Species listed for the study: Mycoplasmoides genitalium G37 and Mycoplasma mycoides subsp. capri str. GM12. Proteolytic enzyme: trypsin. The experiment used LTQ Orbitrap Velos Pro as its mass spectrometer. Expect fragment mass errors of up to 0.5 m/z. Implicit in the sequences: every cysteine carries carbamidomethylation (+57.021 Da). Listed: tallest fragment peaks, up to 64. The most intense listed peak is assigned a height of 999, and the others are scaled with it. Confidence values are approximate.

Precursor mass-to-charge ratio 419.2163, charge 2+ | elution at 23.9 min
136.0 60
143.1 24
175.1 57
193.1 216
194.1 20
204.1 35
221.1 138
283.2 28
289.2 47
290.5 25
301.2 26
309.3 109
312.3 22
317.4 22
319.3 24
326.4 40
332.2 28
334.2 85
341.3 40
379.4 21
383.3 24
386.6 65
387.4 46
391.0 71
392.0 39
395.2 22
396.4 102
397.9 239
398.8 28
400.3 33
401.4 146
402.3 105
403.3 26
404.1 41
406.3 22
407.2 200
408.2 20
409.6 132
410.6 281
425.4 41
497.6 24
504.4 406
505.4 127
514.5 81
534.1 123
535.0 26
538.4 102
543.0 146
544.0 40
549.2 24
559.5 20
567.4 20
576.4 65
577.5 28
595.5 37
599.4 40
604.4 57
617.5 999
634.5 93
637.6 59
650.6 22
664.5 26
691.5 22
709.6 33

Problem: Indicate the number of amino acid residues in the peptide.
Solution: Length: 7 residues.

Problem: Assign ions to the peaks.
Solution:
imm(Y)	136.0
a2	193.1
y2	204.1
b2	221.1
y5^2	309.3
b3	334.2
y3	341.3
precursor-18^2	410.6
y4	504.4
y4 13C	505.4
y5	617.5
b5	634.5
b6	691.5

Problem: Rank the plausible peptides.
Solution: {"GYLYHGK": "near certain, 99%"}

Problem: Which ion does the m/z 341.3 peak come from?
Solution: That peak, m/z 341.3, is y3: the last 3 residues (HGK), charge 1+.

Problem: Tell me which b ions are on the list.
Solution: b2, b3, b5 and b6.

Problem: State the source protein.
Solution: Large ribosomal subunit protein uL18 (rplR, Q6MSP1, Mycoplasma mycoides), residues 95 to 101.